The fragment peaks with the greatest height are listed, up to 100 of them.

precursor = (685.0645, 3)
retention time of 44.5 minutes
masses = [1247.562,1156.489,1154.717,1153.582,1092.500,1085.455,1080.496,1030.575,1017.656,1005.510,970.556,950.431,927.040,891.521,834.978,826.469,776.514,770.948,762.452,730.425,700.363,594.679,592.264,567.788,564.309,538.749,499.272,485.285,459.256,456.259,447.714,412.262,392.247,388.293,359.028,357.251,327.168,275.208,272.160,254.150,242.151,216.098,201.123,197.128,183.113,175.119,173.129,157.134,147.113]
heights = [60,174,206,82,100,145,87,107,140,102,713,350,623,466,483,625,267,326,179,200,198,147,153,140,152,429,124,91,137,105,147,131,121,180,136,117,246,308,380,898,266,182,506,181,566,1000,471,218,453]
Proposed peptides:
1. LSALQEEKHQLFLQLKK - 99%
Chemical formula: C94H157N25O26
Calculated monoisotopic mass: 2052.1732 Da
Precursor mass error: -0.7 ppm
Bonds covered: 11 of 16
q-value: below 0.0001
From protein: G protein pathway suppressor 2 (Gps2, Q921N8)
Observed mass: 2052.172 Da
Stretches of unproven order: E6-K8, Q10-L11, F12-Q14
Annotated peaks: b3-H2O+ = 254.150 | y16++ = 970.556 | y13-NH3++ = 826.469 | y15++ = 927.040 | b2-H2O+ = 183.113 | b2+ = 201.123 | y13++ = 834.978 | a2+ = 173.129 | y14++ = 891.521 | y1+ = 147.113 | b3+ = 272.160 | y12++ = 770.948 | y2+ = 275.208 | y6+ = 776.514 | LQ internal = 242.151 | y9+ = 1154.717 | y3+ = 388.293 | y14+++ = 594.679 | y8+ = 1017.656

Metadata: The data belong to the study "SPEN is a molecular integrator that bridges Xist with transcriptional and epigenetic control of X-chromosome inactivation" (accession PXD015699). Organism: Mus musculus. Conditions of this sample: material: nuclear extract; extract: GFP-trap immunoprecipitate. The digestion used trypsin. Fragment spectra were generated by HCD and measured on Q Exactive HF-X.